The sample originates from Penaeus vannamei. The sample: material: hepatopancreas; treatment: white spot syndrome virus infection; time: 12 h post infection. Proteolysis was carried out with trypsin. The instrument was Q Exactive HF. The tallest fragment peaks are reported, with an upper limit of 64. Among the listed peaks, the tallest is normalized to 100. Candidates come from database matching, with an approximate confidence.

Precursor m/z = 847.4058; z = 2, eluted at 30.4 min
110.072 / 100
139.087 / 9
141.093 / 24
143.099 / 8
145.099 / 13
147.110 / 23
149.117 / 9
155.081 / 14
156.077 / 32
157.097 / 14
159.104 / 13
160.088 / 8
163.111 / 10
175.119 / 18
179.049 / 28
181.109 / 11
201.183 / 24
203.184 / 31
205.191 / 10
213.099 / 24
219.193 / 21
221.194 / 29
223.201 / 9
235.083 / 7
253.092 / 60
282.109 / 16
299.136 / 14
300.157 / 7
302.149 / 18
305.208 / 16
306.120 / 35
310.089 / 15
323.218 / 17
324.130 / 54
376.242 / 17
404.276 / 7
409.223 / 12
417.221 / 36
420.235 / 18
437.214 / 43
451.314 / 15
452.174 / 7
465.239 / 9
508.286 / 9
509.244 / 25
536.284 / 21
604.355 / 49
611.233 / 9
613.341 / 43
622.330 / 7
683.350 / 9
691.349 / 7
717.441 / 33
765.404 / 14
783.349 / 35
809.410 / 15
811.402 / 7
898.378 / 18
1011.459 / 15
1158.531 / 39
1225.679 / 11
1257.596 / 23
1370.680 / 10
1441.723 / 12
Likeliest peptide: HDALVFIDNHDNQR
ID confidence: 99%
Close rivals: none
Modifications: none
Chemical formula: C72H108N24O24
Monoisotopic mass: 1692.7968 Da
Error: +0.1 ppm
Backbone bonds with an ion: 9 of 13
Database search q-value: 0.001
Measured neutral mass: 1692.797 Da
Residues whose order the peaks leave open: H1-D2, N9-D11, N12-Q13
Peaks accounted for:
110.072 / 100 [imm H]
139.087 / 9 [?]
141.093 / 24 [?]
143.099 / 8 [?]
145.099 / 13 [?]
147.110 / 23 [?]
149.117 / 9 [?]
155.081 / 14 [?]
156.077 / 32 [?]
157.097 / 14 [?]
159.104 / 13 [?]
160.088 / 8 [?]
163.111 / 10 [?]
175.119 / 18 [y1]
179.049 / 28 [?]
181.109 / 11 [?]
201.183 / 24 [?]
203.184 / 31 [?]
205.191 / 10 [?]
213.099 / 24 [?]
219.193 / 21 [?]
221.194 / 29 [?]
223.201 / 9 [?]
235.083 / 7 [b2-H2O]
253.092 / 60 [b2]
282.109 / 16 [?]
299.136 / 14 [?]
300.157 / 7 [internal-DAL]
302.149 / 18 [?]
305.208 / 16 [?]
306.120 / 35 [b3-H2O]
310.089 / 15 [?]
323.218 / 17 [?]
324.130 / 54 [b3]
376.242 / 17 [?]
404.276 / 7 [?]
409.223 / 12 [?]
417.221 / 36 [y3]
420.235 / 18 [?]
437.214 / 43 [b4]
451.314 / 15 [?]
452.174 / 7 [?]
465.239 / 9 [?]
508.286 / 9 [a5]
509.244 / 25 [?]
536.284 / 21 [b5]
604.355 / 49 [?]
611.233 / 9 [?]
613.341 / 43 [?]
622.330 / 7 [?]
683.350 / 9 [b6]
691.349 / 7 [?]
717.441 / 33 [?]
765.404 / 14 [?]
783.349 / 35 [y6]
809.410 / 15 [?]
811.402 / 7 [?]
898.378 / 18 [y7]
1011.459 / 15 [y8]
1158.531 / 39 [y9]
1225.679 / 11 [?]
1257.596 / 23 [y10]
1370.680 / 10 [y11]
1441.723 / 12 [y12]